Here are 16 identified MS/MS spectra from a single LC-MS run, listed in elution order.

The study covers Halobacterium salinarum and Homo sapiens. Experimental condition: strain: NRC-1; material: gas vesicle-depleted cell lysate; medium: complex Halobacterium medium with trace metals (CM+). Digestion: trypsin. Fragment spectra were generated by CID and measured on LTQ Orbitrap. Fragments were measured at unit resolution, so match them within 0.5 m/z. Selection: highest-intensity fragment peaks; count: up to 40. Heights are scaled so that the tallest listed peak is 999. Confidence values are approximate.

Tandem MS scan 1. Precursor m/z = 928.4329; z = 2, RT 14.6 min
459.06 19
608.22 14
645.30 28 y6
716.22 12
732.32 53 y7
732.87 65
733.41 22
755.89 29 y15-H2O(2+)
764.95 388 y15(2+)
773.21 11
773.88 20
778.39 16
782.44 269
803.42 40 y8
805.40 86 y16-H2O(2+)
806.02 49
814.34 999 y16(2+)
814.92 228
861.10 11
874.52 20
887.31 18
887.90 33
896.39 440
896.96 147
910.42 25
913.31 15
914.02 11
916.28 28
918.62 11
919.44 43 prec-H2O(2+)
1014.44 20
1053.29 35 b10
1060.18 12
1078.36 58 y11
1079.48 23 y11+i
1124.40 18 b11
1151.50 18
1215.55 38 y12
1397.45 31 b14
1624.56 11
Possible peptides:
#1 IDVPSEHM(ox)GAASGEVQGR, 0.99
Share of listed intensity explained: 55% | Backbone bonds with an ion: 8 of 17

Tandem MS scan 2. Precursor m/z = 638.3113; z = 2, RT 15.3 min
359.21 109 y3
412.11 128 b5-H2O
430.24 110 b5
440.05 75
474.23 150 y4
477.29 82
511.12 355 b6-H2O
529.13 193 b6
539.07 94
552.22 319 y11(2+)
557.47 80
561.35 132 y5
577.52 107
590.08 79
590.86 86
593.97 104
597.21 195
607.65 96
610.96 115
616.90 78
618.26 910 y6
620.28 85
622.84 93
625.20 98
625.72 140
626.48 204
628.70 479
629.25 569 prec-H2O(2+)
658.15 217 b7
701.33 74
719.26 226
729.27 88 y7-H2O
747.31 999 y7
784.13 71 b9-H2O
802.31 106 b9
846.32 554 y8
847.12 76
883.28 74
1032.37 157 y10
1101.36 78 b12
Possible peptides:
#1 ATAGEVEGSDALR, 0.99
Share of listed intensity explained: 66% | Backbone bonds with an ion: 9 of 12

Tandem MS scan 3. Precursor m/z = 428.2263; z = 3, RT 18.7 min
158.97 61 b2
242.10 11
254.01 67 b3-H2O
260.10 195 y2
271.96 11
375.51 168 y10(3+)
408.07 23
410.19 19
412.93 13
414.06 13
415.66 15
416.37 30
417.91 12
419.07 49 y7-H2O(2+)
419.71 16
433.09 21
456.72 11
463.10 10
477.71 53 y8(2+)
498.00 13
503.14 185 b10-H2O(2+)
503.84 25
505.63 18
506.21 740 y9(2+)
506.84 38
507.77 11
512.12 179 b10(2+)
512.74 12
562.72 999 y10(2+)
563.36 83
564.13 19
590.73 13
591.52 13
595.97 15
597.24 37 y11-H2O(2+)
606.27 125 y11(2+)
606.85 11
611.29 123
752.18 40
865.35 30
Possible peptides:
#1 ASIGVEHVDDLK, 0.99
Share of listed intensity explained: 81% | Backbone bonds with an ion: 5 of 11

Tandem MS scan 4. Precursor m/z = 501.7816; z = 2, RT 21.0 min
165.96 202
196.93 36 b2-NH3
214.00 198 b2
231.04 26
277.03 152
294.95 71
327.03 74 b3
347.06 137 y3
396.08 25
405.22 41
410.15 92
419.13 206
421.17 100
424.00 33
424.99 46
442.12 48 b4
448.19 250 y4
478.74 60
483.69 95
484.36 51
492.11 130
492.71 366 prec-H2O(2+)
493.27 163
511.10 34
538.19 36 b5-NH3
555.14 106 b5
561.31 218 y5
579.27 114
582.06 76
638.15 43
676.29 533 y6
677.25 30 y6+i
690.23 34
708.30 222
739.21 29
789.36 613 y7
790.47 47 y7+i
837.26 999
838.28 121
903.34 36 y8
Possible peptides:
#1 VNIDLTTAR, 0.99
Share of listed intensity explained: 46% | Backbone bonds with an ion: 6 of 8

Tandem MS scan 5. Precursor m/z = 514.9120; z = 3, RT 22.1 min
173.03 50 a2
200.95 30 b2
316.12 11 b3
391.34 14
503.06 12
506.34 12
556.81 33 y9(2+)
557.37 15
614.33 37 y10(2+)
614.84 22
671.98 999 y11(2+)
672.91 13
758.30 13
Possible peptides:
#1 SLDDAMEIHEQVR, 0.90
Share of listed intensity explained: 92% | Backbone bonds with an ion: 3 of 12

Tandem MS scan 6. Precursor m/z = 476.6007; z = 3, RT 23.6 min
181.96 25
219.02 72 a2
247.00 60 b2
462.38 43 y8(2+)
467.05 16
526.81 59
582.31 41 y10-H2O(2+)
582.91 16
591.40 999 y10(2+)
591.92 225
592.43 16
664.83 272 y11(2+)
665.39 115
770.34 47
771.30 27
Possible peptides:
#1 VFEEPVRPDLVK, 0.90
Share of listed intensity explained: 73% | Backbone bonds with an ion: 3 of 11

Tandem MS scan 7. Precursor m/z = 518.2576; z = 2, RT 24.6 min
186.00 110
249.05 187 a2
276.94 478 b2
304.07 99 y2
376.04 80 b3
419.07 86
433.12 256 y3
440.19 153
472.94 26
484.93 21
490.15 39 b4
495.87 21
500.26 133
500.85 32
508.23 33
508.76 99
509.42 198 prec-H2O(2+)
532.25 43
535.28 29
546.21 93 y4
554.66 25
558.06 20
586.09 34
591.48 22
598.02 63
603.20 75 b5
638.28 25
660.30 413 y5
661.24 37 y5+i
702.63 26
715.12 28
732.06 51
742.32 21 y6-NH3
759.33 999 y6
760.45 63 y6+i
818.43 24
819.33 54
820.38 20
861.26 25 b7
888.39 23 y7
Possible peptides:
#1 FEVNLEER, 0.99
Share of listed intensity explained: 72% | Backbone bonds with an ion: 7 of 7

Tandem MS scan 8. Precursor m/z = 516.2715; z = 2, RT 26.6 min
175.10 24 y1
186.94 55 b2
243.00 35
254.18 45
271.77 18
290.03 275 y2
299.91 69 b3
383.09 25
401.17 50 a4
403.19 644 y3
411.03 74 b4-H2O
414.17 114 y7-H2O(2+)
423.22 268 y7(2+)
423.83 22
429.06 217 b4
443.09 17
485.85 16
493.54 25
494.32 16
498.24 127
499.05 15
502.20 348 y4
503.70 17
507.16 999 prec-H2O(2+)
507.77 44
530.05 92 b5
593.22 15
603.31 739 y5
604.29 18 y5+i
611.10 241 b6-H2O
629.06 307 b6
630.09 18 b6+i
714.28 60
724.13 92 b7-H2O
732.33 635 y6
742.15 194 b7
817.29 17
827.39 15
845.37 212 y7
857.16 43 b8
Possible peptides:
#1 ADIETVLDR, 0.99
Share of listed intensity explained: 92% | Backbone bonds with an ion: 7 of 8

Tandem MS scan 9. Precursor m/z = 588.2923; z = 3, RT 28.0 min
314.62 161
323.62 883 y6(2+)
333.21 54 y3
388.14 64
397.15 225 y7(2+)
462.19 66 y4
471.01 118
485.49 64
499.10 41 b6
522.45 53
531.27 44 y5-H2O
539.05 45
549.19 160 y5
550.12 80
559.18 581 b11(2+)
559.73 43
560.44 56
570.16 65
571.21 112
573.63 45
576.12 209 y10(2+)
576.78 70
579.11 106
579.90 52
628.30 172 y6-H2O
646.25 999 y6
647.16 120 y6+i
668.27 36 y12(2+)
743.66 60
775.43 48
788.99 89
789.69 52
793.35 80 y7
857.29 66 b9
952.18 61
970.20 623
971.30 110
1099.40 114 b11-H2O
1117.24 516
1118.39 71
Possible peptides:
#1 VGATVANEDLFPSETGR, 0.99
Share of listed intensity explained: 58% | Backbone bonds with an ion: 9 of 16

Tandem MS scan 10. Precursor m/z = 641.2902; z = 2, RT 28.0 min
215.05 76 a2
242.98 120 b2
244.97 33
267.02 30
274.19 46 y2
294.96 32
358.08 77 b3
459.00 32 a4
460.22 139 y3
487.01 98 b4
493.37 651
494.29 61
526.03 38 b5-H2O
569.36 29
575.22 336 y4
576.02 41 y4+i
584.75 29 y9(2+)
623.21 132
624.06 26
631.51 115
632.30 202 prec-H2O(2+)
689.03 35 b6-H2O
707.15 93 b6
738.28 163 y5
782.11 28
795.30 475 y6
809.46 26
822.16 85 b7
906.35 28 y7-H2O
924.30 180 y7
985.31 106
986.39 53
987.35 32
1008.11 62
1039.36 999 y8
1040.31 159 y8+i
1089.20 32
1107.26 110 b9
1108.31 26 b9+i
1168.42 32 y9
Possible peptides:
#1 LEDEGYDWVR, 0.99
Share of listed intensity explained: 71% | Backbone bonds with an ion: 9 of 9

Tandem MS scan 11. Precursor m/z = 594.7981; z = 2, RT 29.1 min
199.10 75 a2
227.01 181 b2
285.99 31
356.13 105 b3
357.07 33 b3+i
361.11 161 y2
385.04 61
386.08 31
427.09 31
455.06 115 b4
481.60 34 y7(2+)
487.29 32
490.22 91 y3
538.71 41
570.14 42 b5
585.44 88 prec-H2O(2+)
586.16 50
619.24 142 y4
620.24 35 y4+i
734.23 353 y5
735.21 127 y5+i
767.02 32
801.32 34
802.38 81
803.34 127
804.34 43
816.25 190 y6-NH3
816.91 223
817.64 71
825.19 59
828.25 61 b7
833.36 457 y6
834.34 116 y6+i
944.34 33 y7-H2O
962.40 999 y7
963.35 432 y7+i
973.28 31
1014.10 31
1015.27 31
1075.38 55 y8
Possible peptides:
#1 ILEVDEEWR, 0.99
Share of listed intensity explained: 79% | Backbone bonds with an ion: 7 of 8

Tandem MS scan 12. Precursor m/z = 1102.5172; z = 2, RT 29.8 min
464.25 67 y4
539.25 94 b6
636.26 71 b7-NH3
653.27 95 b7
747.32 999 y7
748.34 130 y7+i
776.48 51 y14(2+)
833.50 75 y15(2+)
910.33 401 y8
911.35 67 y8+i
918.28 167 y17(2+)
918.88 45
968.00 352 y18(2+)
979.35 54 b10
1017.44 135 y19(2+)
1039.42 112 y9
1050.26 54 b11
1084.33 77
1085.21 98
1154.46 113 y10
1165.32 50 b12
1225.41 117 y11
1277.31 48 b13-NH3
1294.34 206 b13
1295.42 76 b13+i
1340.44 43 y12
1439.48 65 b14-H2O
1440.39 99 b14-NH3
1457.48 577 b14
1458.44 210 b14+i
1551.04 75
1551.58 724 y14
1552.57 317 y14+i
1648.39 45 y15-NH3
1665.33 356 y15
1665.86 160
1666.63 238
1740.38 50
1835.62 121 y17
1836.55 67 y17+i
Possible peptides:
#1 VAVVGINPNDADEYPADSMAR, 0.99
Share of listed intensity explained: 89% | Backbone bonds with an ion: 12 of 20

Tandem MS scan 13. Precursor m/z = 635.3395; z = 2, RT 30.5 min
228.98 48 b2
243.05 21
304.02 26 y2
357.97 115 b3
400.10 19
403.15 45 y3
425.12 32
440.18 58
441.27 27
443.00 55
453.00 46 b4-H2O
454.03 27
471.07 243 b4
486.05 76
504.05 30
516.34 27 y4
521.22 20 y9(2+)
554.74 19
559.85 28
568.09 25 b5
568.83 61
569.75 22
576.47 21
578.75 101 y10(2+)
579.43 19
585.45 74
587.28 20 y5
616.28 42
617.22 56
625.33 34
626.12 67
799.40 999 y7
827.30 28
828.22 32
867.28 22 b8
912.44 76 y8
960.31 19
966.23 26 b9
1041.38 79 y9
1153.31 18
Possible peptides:
#1 IDELPDALVER, 0.99
Share of listed intensity explained: 69% | Backbone bonds with an ion: 9 of 10

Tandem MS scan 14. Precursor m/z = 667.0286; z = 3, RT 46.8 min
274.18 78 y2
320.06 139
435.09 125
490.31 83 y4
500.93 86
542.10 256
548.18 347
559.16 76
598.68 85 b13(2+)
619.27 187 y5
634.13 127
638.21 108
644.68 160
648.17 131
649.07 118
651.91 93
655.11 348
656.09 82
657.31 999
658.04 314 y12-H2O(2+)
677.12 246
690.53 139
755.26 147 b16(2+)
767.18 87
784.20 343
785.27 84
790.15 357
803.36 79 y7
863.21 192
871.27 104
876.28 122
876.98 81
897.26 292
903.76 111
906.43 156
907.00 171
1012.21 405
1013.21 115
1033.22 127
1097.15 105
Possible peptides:
#1 VLVGIGGADDSLVALEESVR, 0.90
Share of listed intensity explained: 13% | Backbone bonds with an ion: 4 of 19

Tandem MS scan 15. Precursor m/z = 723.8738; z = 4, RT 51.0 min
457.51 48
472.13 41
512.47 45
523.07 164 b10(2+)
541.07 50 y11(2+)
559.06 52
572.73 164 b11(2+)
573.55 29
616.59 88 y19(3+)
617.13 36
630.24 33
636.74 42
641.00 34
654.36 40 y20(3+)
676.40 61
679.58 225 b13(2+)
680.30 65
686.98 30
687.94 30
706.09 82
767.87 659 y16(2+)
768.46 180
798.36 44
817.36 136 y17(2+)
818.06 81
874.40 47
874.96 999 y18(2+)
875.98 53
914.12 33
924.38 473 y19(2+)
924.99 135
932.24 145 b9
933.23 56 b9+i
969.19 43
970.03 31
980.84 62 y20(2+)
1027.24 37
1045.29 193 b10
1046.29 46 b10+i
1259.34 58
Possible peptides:
#1 LGTMEIESAIVDVPGVAEAAVVGGDHDLK, 0.90
Share of listed intensity explained: 72% | Backbone bonds with an ion: 6 of 28

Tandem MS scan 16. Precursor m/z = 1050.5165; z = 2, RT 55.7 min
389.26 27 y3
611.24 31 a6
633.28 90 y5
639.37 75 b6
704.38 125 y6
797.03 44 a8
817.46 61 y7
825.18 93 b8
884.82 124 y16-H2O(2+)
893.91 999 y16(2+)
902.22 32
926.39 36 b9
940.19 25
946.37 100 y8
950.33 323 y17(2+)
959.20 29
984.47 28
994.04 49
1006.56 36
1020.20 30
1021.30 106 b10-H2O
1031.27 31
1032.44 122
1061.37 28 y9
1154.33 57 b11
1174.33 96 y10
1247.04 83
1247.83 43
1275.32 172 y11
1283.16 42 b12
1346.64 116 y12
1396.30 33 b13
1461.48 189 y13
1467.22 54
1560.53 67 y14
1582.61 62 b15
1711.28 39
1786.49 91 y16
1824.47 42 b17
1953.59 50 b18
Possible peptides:
#1 AELPEVDATLDELADELEK, 0.99
Share of listed intensity explained: 85% | Backbone bonds with an ion: 16 of 18